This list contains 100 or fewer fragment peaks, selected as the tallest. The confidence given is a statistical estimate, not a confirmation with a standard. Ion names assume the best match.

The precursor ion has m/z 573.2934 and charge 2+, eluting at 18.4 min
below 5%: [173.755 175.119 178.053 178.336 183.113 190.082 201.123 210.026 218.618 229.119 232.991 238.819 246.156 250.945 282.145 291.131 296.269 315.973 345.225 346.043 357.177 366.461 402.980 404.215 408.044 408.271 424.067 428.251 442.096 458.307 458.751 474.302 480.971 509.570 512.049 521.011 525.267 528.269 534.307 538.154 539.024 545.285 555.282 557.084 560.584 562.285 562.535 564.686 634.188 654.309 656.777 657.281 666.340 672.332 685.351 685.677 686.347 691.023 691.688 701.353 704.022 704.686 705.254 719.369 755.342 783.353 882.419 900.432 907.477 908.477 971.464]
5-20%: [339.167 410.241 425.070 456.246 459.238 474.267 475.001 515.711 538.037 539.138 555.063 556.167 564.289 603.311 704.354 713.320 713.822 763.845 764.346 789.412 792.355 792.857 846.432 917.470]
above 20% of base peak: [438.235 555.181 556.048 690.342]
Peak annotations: 690.342 (y6) | 438.235 (b5-H2O) | 917.470 (y9) | 456.246 (b5) | 459.238 (y9(2+)) | 339.167 (b4-H2O) | 846.432 (y8) | 603.311 (y5) | 564.289 (prec-H2O(2+)) | 789.412 (y7) | 474.267 (y4) | 246.156 (y2) | 783.353 (b8-H2O) | 428.251 (a5) | 282.145 (b3-H2O) | 900.432 (b9) | 229.119 (b2) | 525.267 (b6-H2O) | 345.225 (y3) | 971.464 (b10) | 201.123 (a2) | 882.419 (b9-H2O) | 654.309 (b7-H2O) | 357.177 (b4) | 175.119 (y1)
Best hit: EVAGVSEEVAR (0.99)
Chemical formula: C47H80N14O19 | Precursor mass error: -0.1 ppm | Bonds covered: 9 of 10 | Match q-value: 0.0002 | Observed mass: 1144.572 Da

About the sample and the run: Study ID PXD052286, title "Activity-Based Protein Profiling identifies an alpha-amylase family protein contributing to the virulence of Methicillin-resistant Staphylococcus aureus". Sample from Staphylococcus aureus. The sample: strain: USA300 JE2; material: cells; medium: tryptic soy agar with 100 mM MgCl2; time: 24 h growth; extract: streptavidin enrichment of probe-labelled proteins. Cleavage enzyme: trypsin. These are CID spectra acquired on LTQ Orbitrap.